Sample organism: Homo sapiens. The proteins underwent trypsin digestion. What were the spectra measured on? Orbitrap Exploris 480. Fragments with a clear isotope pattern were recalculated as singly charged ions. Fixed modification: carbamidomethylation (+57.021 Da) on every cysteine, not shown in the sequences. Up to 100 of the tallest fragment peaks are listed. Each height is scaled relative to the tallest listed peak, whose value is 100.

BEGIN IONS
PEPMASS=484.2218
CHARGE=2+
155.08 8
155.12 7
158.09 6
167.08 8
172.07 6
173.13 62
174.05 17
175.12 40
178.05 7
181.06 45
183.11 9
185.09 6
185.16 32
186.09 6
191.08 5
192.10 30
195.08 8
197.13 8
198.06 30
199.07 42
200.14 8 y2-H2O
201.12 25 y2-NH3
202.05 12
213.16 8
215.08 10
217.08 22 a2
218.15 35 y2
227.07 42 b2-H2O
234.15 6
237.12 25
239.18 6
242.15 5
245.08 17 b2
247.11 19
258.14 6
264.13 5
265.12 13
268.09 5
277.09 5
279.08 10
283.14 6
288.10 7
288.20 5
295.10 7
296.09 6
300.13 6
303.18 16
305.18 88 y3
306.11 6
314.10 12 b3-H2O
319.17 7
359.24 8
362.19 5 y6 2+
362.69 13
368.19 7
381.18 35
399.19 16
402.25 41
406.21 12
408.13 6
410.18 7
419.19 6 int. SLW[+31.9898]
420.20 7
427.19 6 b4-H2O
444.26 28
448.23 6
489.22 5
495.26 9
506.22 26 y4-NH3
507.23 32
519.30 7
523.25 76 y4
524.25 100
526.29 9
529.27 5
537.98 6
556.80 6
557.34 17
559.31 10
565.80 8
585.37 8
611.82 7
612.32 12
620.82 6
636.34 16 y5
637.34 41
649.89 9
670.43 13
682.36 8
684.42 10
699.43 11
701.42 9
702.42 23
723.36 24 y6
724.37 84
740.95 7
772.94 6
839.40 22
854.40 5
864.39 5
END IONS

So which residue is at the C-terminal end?
K (lysine).

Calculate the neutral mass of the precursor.
966.429 Da; that is (m/z − 1.00728) times 2.

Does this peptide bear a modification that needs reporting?
Yes. To report: dioxidation on W5.

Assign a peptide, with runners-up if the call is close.
EDSLW[+31.9898]SAK
Est. probability: 90%
Competing matches: none in contention